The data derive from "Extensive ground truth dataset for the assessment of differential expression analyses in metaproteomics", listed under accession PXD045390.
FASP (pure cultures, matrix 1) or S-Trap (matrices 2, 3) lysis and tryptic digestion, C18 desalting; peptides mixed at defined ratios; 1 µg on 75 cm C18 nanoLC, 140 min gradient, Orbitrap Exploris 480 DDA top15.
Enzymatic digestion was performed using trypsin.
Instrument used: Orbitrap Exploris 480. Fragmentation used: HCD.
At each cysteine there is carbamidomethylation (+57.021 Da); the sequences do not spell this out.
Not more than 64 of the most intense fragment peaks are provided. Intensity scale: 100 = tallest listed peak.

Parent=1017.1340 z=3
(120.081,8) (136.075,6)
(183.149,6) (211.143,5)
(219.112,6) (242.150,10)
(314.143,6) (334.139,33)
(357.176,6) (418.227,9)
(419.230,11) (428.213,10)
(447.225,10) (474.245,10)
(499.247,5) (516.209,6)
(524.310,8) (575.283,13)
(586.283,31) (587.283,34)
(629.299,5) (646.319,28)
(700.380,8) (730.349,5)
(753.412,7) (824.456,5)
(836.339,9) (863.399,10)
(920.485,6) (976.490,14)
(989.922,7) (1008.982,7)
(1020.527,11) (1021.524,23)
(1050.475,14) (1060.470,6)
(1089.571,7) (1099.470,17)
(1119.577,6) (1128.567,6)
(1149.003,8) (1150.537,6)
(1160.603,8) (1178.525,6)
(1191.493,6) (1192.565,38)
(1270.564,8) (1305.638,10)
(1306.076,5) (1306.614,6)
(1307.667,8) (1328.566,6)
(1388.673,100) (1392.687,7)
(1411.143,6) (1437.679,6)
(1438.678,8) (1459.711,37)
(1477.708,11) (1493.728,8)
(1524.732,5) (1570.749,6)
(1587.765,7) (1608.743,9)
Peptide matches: {"GATPLAELVGYGTAADAYHMTSGPEDGNGAR": "low"}
Assignments: 474.245 -> y5 | 1060.470 -> y11 | 1191.493 -> y12 | 1328.566 -> y13 | 1099.470 -> y22++ | 1149.003 -> y23++ | 753.412 -> b8 | 136.075 -> imm Y
Looks chimeric with: AGGQIMGDWAQGEFALAGQK/2 at m/z 1017.98, with 920.485 -> y9 | 1119.577 -> y11 | 1477.708 -> y14 | 1608.743 -> y15